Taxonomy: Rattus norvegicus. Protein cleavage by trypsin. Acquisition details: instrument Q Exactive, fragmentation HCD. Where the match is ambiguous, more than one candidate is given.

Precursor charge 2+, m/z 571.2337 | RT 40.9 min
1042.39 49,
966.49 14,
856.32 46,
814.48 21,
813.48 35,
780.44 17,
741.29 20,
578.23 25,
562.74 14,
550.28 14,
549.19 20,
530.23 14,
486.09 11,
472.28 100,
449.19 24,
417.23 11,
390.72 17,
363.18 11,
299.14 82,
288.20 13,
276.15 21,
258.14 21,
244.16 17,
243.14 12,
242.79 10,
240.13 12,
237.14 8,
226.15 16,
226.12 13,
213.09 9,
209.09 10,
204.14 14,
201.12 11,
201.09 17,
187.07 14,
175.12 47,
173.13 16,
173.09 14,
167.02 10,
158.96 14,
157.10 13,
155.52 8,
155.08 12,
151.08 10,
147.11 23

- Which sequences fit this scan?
  VGEDYEGGGCR
Posterior probability: 0.99

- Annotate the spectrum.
  175.12 → y1
449.19 → y5
578.23 → y6
741.29 → y7
856.32 → y8
1042.39 → y10
157.10 → b2
258.14 → a3